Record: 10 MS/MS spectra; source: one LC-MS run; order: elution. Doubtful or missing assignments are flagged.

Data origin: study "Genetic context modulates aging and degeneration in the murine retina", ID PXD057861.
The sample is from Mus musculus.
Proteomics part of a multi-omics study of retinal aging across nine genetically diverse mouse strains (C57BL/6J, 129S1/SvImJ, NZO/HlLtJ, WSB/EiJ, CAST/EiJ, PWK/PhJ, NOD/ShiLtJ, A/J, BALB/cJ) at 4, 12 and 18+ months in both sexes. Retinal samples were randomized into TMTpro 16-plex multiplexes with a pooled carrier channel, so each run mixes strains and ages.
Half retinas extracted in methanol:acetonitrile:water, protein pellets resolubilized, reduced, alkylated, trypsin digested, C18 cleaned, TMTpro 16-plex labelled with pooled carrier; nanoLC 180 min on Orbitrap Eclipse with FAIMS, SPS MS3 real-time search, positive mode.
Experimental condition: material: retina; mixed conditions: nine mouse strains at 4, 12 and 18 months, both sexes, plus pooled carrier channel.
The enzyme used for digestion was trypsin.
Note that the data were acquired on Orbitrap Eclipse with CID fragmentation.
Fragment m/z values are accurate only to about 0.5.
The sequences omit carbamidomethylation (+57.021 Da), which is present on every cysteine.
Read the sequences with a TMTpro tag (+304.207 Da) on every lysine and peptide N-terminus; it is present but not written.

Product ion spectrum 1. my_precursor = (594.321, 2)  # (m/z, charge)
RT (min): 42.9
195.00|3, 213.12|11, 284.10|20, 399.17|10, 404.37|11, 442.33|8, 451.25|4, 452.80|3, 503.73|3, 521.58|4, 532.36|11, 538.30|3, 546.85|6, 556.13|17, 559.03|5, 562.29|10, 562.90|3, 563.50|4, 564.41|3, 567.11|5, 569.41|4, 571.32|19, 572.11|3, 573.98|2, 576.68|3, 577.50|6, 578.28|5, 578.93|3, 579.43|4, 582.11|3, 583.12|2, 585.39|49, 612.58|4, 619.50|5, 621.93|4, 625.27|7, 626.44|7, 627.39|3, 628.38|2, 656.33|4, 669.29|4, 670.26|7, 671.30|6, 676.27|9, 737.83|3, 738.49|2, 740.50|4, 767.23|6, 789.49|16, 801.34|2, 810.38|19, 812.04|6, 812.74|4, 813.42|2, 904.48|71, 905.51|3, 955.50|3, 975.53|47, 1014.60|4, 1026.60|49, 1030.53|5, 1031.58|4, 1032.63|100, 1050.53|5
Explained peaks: y2+ (213.12) | y3+ (284.10) | y4+ (399.17) | y6+ (569.41) | y7+ (656.33) | b1+ (404.37) | b2+ (532.36) | b3+ (619.50) | b4+ (676.27) | b5+ (789.49) | b6+ (904.48) | b7+ (975.53) | b8+ (1032.63) | b8-H2O+ (1014.60) | precursor-H2O++ (585.39) | b6+ isotope (905.51)
Suggested sequence: VQSGLDAGH
Confidence in the match: near certain, 99%
Could also be: none in contention

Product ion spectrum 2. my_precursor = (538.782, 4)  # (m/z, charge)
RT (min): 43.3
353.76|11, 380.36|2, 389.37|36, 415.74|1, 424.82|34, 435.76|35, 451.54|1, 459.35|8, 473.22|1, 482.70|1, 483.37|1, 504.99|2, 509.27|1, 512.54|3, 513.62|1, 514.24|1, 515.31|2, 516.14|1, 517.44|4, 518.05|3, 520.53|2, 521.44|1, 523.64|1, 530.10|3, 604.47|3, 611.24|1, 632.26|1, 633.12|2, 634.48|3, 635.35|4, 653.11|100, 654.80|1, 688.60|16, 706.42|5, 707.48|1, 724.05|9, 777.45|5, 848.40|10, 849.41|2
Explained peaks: y12++ (604.47) | y13++ (653.11) | y13+++ (435.76) | y14++ (688.60) | y14+++ (459.35) | y15++ (724.05) | b3+ (520.53) | b4+ (635.35) | b5+ (706.42) | b5++ (353.76) | b6+ (777.45) | b6++ (389.37) | b7+ (848.40) | b7++ (424.82) | b3+ isotope (521.44) | b5+ isotope (707.48) | b7+ isotope (849.41)
Suggested sequence: TGGDAAAPGAAGTQAELPHR
Confidence in the match: very likely, 90%
Could also be: none in contention

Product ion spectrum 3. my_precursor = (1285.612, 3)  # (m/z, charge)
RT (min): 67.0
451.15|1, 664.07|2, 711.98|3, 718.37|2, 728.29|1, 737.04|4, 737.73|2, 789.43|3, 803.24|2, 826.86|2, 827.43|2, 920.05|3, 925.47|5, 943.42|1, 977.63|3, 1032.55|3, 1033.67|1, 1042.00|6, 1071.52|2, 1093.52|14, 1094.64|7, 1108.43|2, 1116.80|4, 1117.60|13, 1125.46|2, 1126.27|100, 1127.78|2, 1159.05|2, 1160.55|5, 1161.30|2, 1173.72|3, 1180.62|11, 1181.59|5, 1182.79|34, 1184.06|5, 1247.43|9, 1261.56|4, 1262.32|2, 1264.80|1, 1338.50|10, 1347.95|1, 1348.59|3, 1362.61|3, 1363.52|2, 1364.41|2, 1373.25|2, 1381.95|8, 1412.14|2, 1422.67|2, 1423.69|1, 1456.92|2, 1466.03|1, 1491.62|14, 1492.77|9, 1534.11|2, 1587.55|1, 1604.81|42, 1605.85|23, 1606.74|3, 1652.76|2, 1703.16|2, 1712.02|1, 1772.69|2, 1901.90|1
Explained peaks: y5+ (925.47) | y7+ (1093.52) | y8+ (1180.62) | y10+ (1422.67) | y10++ (711.98) | y12+ (1652.76) | y12++ (826.86) | y14++ (920.05) | y15++ (977.63) | y16++ (1042.00) | y18++ (1126.27) | y19++ (1182.79) | y20++ (1247.43) | y22++ (1348.59) | b4+ (718.37) | b5+ (789.43) | b7+ (1032.55) | b8+ (1160.55) | b9+ (1261.56) | b10+ (1362.61) | b11+ (1491.62) | b12+ (1604.81) | b15+ (1901.90) | b22++ (1338.50) | y19-H2O++ (1173.72) | b7+ isotope (1033.67) | y7+ isotope (1094.64) | y8+ isotope (1181.59) | b10+ isotope (1363.52) | y10+ isotope (1423.69) | b11+ isotope (1492.77) | b12+ isotope (1605.85)
Suggested sequence: QADVADQQTTELPAEN[+0.9840]GETENQSPASEEEK
Confidence in the match: very likely, 90%
Could also be: none in contention

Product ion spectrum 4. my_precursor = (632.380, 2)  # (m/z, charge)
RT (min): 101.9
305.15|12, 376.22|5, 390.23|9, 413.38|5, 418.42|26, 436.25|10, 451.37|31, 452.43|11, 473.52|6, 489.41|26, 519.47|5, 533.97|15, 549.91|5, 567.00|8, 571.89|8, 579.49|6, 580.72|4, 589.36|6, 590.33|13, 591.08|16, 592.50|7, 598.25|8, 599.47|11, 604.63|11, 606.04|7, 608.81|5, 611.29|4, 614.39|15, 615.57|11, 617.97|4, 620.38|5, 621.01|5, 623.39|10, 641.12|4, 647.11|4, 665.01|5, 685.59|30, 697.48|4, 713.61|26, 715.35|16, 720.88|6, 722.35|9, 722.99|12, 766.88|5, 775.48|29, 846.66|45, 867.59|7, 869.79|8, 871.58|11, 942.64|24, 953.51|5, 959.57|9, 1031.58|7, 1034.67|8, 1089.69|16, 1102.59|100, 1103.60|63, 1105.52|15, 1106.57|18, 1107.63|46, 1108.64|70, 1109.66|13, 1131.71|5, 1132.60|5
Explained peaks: y4+ (579.49) | y6+ (775.48) | y7+ (846.66) | b1+ (418.42) | b2+ (489.41) | b4+ (685.59) | b5+ (871.58) | b6+ (942.64) | b7+ (1089.69) | y2-NH3+ (305.15) | y3-NH3+ (376.22) | a1+ (390.23) | precursor-H2O++ (623.39)
Suggested sequence: LAPVWAFR
Confidence in the match: near certain, 99%
Could also be: none in contention

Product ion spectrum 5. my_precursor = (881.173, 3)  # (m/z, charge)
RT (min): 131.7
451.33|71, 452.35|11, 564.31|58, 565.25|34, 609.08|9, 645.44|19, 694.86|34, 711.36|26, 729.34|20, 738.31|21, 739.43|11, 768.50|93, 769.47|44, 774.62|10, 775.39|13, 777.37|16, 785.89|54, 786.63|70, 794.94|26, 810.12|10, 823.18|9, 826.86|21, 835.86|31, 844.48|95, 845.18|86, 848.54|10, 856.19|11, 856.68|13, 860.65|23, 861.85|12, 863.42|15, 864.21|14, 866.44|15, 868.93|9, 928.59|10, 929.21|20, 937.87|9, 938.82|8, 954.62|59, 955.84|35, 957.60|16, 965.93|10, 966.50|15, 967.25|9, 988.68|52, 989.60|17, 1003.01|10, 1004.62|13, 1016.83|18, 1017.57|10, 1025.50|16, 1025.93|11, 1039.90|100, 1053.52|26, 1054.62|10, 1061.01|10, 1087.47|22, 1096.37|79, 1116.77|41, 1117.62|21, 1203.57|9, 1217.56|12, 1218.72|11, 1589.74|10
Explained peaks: y1+ (451.33) | y2+ (564.31) | y3+ (711.36) | y4+ (768.50) | y6+ (954.62) | y7+ (1053.52) | b3+ (645.44) | b4+ (774.62) | b6+ (988.68) | b7+ (1116.77) | b8+ (1217.56) | b10++ (694.86) | b11++ (738.31) | b12++ (794.94) | b13++ (844.48) | b15++ (937.87) | b16++ (966.50) | b17++ (1039.90) | b18++ (1096.37) | y5-NH3+ (866.44) | b12-H2O++ (785.89) | b15-H2O++ (928.59) | y1+ isotope (452.35) | y4+ isotope (769.47) | b6+ isotope (989.60) | y7+ isotope (1054.62) | b7+ isotope (1117.62) | b8+ isotope (1218.72)
Suggested sequence: NLIETIQTNGSLVAN[+0.9840]GFLK
Confidence in the match: very likely, 90%
Could also be: none in contention

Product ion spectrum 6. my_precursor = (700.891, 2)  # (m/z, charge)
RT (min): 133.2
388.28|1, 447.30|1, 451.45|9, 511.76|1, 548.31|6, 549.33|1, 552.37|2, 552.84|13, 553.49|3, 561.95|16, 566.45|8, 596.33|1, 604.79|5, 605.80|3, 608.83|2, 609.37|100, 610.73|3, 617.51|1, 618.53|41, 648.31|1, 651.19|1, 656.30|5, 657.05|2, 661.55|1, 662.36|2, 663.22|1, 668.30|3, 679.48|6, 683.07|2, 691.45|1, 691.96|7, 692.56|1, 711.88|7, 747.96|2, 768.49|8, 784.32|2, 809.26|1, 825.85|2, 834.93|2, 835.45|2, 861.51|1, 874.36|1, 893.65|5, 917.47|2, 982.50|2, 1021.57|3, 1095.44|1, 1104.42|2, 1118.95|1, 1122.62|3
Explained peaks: b5+ (893.65) | b6+ (1021.57) | b7+ (1122.62) | precursor-H2O++ (691.96)
Suggested sequence: AIQEFQTLF
Confidence in the match: likely, 70%
Could also be: another sequence or form [long shot, 30%]

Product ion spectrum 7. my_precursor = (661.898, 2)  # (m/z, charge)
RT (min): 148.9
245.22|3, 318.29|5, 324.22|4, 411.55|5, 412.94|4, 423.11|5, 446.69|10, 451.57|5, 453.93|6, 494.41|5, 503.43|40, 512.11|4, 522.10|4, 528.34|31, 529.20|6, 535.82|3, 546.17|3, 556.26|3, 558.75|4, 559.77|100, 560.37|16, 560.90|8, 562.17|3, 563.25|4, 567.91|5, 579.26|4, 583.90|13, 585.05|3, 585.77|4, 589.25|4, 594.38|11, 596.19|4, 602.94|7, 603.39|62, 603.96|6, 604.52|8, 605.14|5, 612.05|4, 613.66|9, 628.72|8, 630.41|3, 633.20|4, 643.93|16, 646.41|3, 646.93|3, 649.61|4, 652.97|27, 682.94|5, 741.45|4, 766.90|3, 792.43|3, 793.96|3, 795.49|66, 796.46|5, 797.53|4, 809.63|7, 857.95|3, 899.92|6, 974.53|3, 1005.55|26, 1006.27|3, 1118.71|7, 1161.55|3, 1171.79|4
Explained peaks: y3+ (318.29) | y5+ (528.34) | b4+ (795.49) | b6+ (1005.55) | b7+ (1118.71) | precursor-H2O++ (652.97) | y5+ isotope (529.20) | b4+ isotope (796.46)
Suggested sequence: TEFLPLLSV
Confidence in the match: toss-up, 45%
Could also be: another sequence or form [toss-up, 55%]

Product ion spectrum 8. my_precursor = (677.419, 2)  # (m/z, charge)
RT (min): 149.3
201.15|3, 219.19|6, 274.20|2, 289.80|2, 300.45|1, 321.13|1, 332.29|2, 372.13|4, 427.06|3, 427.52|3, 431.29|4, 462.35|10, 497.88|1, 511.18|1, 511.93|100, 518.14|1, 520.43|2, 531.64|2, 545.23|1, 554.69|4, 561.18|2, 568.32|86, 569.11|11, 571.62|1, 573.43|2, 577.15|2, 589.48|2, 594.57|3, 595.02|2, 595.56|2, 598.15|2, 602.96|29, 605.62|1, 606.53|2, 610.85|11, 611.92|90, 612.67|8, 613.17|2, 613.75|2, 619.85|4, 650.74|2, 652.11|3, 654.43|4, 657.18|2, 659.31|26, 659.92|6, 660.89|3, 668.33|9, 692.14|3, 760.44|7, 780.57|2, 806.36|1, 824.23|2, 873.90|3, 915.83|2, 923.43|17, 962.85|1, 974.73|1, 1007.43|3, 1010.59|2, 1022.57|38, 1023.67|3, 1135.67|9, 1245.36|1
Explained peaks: y2+ (219.19) | y3+ (332.29) | y4+ (431.29) | b4+ (760.44) | b5+ (923.43) | b6+ (1022.57) | b7+ (1135.67) | y2-H2O+ (201.15) | precursor-H2O++ (668.33) | b6+ isotope (1023.67)
Suggested sequence: LLTQYVLSL
Confidence in the match: very likely, 85%
Could also be: another sequence or form [long shot, 15%]

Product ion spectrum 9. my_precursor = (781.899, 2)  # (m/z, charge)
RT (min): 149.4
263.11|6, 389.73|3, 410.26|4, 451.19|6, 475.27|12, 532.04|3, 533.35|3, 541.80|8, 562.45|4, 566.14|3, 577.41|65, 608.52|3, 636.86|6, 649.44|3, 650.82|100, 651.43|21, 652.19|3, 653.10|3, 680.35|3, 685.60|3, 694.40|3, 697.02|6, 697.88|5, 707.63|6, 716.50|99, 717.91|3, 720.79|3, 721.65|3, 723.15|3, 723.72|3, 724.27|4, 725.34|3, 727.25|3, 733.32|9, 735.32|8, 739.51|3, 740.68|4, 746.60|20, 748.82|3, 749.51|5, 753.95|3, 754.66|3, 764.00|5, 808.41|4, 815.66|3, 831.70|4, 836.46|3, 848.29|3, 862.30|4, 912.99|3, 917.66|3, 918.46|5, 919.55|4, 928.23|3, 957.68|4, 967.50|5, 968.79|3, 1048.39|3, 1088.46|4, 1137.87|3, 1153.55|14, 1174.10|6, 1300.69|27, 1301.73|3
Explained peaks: y2+ (263.11) | y3+ (410.26) | y6+ (727.25) | y9+ (1088.46) | b2+ (475.27) | b4+ (735.32) | b5+ (836.46) | b6+ (967.50) | b8+ (1153.55) | b9+ (1300.69) | b9+ isotope (1301.73)
Suggested sequence: GLPYTMDAFML
Confidence in the match: very likely, 90%
Could also be: none in contention

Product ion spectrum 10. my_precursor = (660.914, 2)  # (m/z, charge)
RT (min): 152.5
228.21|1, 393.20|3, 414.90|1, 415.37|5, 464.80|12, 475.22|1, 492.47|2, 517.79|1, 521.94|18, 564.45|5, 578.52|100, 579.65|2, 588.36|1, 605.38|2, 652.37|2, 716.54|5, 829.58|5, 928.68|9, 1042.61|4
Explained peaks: y3+ (393.20) | y5+ (605.38) | b4+ (716.54) | b5+ (829.58) | b6+ (928.68) | b7+ (1042.61) | y5-NH3+ (588.36)
Suggested sequence: VQAILVNIF
Confidence in the match: very likely, 90%
Could also be: none in contention